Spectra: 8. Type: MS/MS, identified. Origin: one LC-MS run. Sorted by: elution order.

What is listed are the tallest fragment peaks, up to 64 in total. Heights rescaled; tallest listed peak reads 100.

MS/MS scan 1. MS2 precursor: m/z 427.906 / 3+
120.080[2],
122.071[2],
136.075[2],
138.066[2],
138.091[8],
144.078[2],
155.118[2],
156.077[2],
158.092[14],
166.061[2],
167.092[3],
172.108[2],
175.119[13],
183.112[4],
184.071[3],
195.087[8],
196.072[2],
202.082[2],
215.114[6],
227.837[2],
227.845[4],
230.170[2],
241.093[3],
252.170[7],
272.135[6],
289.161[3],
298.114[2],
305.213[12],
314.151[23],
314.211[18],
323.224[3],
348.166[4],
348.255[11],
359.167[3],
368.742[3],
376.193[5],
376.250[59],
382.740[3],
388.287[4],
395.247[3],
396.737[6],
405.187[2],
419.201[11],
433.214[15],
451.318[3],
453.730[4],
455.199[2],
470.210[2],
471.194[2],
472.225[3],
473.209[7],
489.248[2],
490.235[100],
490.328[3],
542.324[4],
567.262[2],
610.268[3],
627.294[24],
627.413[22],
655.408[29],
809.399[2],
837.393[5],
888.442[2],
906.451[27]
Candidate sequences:
- [+304.2071]-APS[-18.0106]IHGGSGGR	0.90
Labelled peaks:
175.119 → y1 +R
289.161 → y3 +GG
376.193 → y4 +S
433.214 → y5 +G
490.235 → y6 +G
627.294 → y7 +H
314.151 → y7 2+
809.399 → y9 +S[-18.0106]I
906.451 → y10 +P
453.730 → y10 2+
376.250 → b1 +[+304.2071]-A
542.324 → b3 +PS[-18.0106]
655.408 → b4 +I
396.737 → b5 2+ +H
158.092 → y1-NH3
215.114 → y2-NH3
272.135 → y3-NH3
359.167 → y4-NH3
472.225 → y6-H2O
473.209 → y6-NH3
610.268 → y7-NH3
888.442 → y10-H2O
348.255 → a1
627.413 → a4
155.118 → internal-S[-18.0106]I-CO
167.092 → internal-HG-CO
183.112 → internal-S[-18.0106]I
184.071 → internal-GGS-H2O
195.087 → internal-HG
202.082 → internal-GGS
305.213 → tag ion

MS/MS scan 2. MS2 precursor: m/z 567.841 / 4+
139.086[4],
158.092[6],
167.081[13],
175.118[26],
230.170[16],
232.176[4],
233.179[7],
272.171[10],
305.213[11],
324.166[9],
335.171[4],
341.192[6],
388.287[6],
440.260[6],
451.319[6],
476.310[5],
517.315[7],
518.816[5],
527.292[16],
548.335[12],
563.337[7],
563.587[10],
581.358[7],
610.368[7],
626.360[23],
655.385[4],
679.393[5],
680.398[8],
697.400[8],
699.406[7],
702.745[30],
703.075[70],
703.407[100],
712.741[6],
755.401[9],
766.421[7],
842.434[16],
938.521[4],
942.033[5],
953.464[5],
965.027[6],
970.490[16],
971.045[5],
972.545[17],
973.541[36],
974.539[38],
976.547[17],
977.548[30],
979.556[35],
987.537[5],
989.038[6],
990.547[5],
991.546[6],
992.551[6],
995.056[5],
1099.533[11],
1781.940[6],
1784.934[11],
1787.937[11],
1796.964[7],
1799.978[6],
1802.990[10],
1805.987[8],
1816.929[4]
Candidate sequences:
- [+304.2071]-K[+304.2071]K[+304.2071]EQSEVSVS[-18.0106]PR	0.90
Labelled peaks:
175.118 → y1 +R
272.171 → y2 +P
341.192 → y3 +S[-18.0106]
440.260 → y4 +V
527.292 → y5 +S
626.360 → y6 +V
755.401 → y7 +E
842.434 → y8 +S
970.490 → y9 +Q
1099.533 → y10 +E
766.421 → y11 2+ +K[+304.2071]
476.310 → b4 3+
548.335 → b6 3+ +SE
581.358 → b7 3+ +V
610.368 → b8 3+ +S
158.092 → y1-NH3
324.166 → y3-NH3
953.464 → y9-NH3
563.337 → parent-H2O 4+
563.587 → parent-NH3 4+
305.213 → tag ion

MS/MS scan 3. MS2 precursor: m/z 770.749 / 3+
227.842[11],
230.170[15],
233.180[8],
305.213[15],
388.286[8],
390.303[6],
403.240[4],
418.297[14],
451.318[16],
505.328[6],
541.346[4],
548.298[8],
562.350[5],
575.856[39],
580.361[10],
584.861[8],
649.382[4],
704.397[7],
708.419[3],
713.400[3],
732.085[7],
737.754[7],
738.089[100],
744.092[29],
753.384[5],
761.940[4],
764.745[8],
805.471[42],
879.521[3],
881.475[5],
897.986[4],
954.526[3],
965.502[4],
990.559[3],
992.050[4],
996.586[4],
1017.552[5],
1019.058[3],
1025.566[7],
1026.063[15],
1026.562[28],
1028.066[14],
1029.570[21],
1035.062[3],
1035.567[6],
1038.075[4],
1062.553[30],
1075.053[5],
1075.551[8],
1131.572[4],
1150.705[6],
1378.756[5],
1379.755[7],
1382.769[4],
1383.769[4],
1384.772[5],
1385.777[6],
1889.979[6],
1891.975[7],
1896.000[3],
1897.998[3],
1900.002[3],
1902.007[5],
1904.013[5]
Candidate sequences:
- [+304.2071]-LSGSK[+304.2071]S[+79.9663]PC[+57.0215]PQEK[+304.2071]	0.99
Labelled peaks:
451.318 → y1 +K[+304.2071]
580.361 → y2 +E
708.419 → y3 +Q
805.471 → y4 +P
403.240 → y4 2+
965.502 → y5 +C[+57.0215]
1062.553 → y6 +P
418.297 → b1 +[+304.2071]-L
505.328 → b2 +S
562.350 → b3 +G
649.382 → b4 +S
541.346 → b5 2+ +K[+304.2071]
753.384 → b8 2+ +S[+79.9663]PC[+57.0215]
1131.572 → y7-H3PO4
897.986 → y11-H3PO4 2+
1150.705 → b6-H3PO4
575.856 → b6-H3PO4 2+
704.397 → b8-H3PO4 2+
881.475 → b11-H3PO4 2+
390.303 → a1
738.089 → parent-H3PO4 3+
764.745 → parent-H2O 3+
305.213 → tag ion

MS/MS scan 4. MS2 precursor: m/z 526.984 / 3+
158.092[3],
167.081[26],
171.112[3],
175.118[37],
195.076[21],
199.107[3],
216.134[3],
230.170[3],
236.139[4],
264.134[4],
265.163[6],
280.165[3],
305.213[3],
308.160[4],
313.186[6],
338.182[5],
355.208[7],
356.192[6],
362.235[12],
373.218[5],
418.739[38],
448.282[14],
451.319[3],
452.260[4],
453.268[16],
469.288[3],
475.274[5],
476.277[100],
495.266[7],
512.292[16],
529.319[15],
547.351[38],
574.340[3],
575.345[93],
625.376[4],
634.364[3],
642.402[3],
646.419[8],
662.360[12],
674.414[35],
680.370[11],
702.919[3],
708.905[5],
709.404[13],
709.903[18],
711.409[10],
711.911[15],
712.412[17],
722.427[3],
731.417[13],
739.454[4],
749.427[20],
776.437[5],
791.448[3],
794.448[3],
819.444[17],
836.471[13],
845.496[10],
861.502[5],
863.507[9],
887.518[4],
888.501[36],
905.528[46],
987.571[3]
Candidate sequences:
- [+304.2071]-GNVVPS[-18.0106]PLPTRR	0.90
Labelled peaks:
175.118 → y1 +R
529.319 → y4 +PTR
265.163 → y4 2+
642.402 → y5 +L
739.454 → y6 +P
905.528 → y8 +PS[-18.0106]
453.268 → y8 2+
362.235 → b1 +[+304.2071]-G
476.277 → b2 +N
575.345 → b3 +V
674.414 → b4 +V
702.919 → b11 2+
158.092 → y1-NH3
512.292 → y4-NH3
625.376 → y5-NH3
722.427 → y6-NH3
791.448 → y7-NH3
887.518 → y8-H2O
888.501 → y8-NH3
987.571 → y9-NH3
448.282 → a2
547.351 → a3
646.419 → a4
167.081 → internal-PS[-18.0106]
171.112 → internal-PT-CO
199.107 → internal-PT
264.134 → internal-PS[-18.0106]P
280.165 → internal-S[-18.0106]PL
313.186 → internal-NVV
355.208 → internal-PTR
305.213 → tag ion

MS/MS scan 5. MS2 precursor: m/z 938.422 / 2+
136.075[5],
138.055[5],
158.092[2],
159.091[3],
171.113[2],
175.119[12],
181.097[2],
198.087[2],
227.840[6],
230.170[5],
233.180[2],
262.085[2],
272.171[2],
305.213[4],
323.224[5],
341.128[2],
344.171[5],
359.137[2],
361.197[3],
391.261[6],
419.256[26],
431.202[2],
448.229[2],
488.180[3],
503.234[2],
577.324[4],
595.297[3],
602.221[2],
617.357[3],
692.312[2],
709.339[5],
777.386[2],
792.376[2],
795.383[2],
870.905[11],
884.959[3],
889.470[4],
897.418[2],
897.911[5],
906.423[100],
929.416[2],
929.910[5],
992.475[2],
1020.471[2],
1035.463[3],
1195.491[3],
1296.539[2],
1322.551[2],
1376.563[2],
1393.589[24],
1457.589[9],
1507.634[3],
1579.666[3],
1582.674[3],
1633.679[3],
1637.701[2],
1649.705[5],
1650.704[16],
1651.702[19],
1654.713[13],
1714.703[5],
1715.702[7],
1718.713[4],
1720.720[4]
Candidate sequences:
- [+304.2071]-NPTC[+57.0215]ENM[+15.9949]NFSWR	0.99
Labelled peaks:
175.119 → y1 +R
361.197 → y2 +W
448.229 → y3 +S
595.297 → y4 +F
709.339 → y5 +N
1457.589 → y11
419.256 → b1 +[+304.2071]-N
617.357 → b3 +PT
777.386 → b4 +C[+57.0215]
906.423 → b5 +E
1020.471 → b6 +N
158.092 → y1-NH3
344.171 → y2-NH3
431.202 → y3-NH3
692.312 → y5-NH3
792.376 → y6-CH4SO
1035.463 → y8-CH4SO
1195.491 → y9-CH4SO
1296.539 → y10-CH4SO
1393.589 → y11-CH4SO
391.261 → a1
992.475 → a6
929.416 → parent-H2O 2+
929.910 → parent-NH3 2+
262.085 → internal-TC[+57.0215]
341.128 → internal-PTC[+57.0215]-H2O
359.137 → internal-PTC[+57.0215]
488.180 → internal-PTC[+57.0215]E
602.221 → internal-PTC[+57.0215]EN
159.091 → immonium W
305.213 → tag ion

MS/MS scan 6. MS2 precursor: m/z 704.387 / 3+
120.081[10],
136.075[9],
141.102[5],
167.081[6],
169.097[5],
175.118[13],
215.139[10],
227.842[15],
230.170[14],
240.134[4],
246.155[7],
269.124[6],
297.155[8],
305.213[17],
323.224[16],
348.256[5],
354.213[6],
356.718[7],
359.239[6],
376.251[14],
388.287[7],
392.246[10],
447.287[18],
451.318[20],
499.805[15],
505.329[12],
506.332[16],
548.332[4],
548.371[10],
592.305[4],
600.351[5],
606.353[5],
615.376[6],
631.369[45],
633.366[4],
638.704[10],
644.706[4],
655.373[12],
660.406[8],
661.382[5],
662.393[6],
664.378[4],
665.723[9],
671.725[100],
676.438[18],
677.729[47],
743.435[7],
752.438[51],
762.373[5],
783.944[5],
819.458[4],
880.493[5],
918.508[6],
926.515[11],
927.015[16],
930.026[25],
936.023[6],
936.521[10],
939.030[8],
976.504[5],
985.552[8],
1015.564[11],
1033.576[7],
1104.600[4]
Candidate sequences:
- [+304.2071]-AAPAQVRPPS[+79.9663]PGNIRPV	0.99
Labelled peaks:
215.139 → y2 +PV
752.438 → y7
376.251 → b1 +[+304.2071]-A
447.287 → b2 +A
615.376 → b4 +PA
743.435 → b5 +Q
499.805 → b7 2+ +VR
548.332 → b8 2+ +P
354.213 → y3-NH3
918.508 → y9-H3PO4
1015.564 → y10-H3PO4
783.944 → y15-H3PO4 2+
819.458 → y16-H3PO4 2+
631.369 → b10-H3PO4 2+
348.256 → a1
671.725 → parent-H3PO4 3+
240.134 → internal-APA
269.124 → internal-PGN
297.155 → internal-PAQ
305.213 → tag ion

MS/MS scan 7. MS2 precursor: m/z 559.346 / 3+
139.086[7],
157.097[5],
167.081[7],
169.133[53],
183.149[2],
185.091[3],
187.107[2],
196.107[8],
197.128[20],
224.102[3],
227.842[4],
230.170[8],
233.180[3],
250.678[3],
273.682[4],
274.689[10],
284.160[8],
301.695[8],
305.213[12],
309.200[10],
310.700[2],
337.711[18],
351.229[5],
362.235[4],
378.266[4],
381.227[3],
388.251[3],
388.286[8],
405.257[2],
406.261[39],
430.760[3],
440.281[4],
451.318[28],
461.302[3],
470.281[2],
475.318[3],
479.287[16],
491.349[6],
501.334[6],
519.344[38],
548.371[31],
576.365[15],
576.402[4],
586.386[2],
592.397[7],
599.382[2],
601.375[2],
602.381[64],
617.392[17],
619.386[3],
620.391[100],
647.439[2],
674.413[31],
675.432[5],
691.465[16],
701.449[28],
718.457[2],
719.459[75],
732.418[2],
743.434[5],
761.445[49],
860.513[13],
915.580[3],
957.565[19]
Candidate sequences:
- [+304.2071]-TITVPVSGS[-18.0106]PK[+304.2071]	0.90
Labelled peaks:
451.318 → y1 +K[+304.2071]
548.371 → y2 +P
274.689 → y2 2+
617.392 → y3 +S[-18.0106]
309.200 → y3 2+
674.413 → y4 +G
337.711 → y4 2+
761.445 → y5 +S
381.227 → y5 2+
860.513 → y6 +V
430.760 → y6 2+
957.565 → y7 +P
479.287 → y7 2+
406.261 → b1 +[+304.2071]-T
519.344 → b2 +I
620.391 → b3 +T
719.459 → b4 +V
915.580 → b6 +PV
599.382 → y3-H2O
743.434 → y5-H2O
470.281 → y7-H2O 2+
501.334 → b2-H2O
602.381 → b3-H2O
701.449 → b4-H2O
378.266 → a1
491.349 → a2
592.397 → a3
691.465 → a4
139.086 → internal-S[-18.0106]P-CO
167.081 → internal-S[-18.0106]P
169.133 → internal-VP-CO
187.107 → internal-VS
197.128 → internal-VP
224.102 → internal-GS[-18.0106]P
284.160 → internal-PVS
305.213 → tag ion

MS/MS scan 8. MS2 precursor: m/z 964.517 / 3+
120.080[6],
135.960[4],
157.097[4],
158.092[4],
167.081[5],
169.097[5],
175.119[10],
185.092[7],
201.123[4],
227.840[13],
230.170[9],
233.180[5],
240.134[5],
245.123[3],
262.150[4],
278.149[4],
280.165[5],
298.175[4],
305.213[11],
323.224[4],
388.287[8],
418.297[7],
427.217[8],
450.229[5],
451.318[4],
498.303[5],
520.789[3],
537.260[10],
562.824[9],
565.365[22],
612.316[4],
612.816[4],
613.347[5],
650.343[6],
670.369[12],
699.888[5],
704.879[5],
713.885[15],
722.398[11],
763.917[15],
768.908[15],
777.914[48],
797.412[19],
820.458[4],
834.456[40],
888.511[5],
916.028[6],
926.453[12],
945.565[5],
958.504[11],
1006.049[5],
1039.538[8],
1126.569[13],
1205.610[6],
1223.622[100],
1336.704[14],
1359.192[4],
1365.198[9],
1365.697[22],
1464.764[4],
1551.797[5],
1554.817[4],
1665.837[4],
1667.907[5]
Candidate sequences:
- [+304.2071]-K[+304.2071]EEETNSQLPSLEFLSSTSR via the M+1 peak	0.99
Labelled peaks:
175.119 → y1 +R
262.150 → y2 +S
450.229 → y4 +ST
537.260 → y5 +S
650.343 → y6 +L
797.412 → y7 +F
926.453 → y8 +E
1039.538 → y9 +L
1126.569 → y10 +S
1223.622 → y11 +P
612.316 → y11 2+
1336.704 → y12 +L
1464.764 → y13 +Q
1551.797 → y14 +S
1665.837 → y15 +N
498.303 → b3 2+ +[+304.2071]-K[+304.2071]EE
562.824 → b4 2+ +E
613.347 → b5 2+ +T
670.369 → b6 2+ +N
713.885 → b7 2+ +S
1554.817 → b8 +Q
777.914 → b8 2+
1667.907 → b9 +L
834.456 → b9 2+
158.092 → y1-NH3
245.123 → y2-NH3
1205.610 → y11-H2O
704.879 → b7-H2O 2+
768.908 → b8-H2O 2+
958.504 → parent-NH3 3+
157.097 → internal-PS-CO
167.081 → internal-PS-H2O
185.092 → internal-PS
201.123 → internal-SL
280.165 → internal-LPS-H2O
298.175 → internal-LPS
427.217 → internal-PSLE
120.080 → immonium F
305.213 → tag ion
612.816 → y11 2+ M+1

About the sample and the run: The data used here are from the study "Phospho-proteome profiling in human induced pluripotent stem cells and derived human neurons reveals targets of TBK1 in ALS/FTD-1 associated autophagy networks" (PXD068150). The sample was sourced from Homo sapiens. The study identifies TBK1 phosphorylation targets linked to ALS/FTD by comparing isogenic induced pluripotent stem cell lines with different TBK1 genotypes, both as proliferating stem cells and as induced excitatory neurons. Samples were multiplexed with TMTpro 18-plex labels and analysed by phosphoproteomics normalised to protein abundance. Conditions of this sample: method: TMTpro 18-plex, Orbitrap HCD MS2. Protease: trypsin. Fragmentation type: HCD.